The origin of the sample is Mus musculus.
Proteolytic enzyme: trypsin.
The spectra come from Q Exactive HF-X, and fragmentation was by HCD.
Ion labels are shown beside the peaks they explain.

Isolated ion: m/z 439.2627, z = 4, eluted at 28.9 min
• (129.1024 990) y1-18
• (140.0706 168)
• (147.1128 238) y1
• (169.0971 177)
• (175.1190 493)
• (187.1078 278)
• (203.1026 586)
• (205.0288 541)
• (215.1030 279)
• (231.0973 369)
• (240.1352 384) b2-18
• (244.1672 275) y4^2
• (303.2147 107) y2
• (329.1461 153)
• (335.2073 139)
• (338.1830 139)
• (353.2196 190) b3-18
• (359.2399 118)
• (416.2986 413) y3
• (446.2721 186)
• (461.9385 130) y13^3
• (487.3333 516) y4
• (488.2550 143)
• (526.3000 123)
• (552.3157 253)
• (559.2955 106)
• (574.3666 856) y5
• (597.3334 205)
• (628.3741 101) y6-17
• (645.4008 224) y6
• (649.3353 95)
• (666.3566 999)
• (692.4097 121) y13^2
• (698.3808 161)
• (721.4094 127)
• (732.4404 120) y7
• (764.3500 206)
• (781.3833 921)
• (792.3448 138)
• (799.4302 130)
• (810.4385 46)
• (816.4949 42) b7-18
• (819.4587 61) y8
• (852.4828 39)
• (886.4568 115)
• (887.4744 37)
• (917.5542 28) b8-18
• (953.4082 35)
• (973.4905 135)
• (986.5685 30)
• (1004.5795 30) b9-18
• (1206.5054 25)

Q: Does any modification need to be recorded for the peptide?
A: Modifications to report: none.

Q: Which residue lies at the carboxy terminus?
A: K, that is, lysine.

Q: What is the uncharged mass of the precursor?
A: Taking the proton mass 1.00728 off the m/z and then multiplying by 4 gives 1753.022 Da.

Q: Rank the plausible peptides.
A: EKLPRPLTSSASAIRK
Assignment confidence: 0.99

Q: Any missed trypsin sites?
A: The count is 2, after K2 and R15.

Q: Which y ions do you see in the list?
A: y1, y2, y3, y4, y5, y6, y7, y8 and y13.

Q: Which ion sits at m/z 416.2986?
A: The signal at m/z 416.2986 is annotated y3: the last 3 residues (IRK), charge 1+.

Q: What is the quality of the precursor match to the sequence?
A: m/z calculated: 439.2625. Resulting error: +0.4 ppm.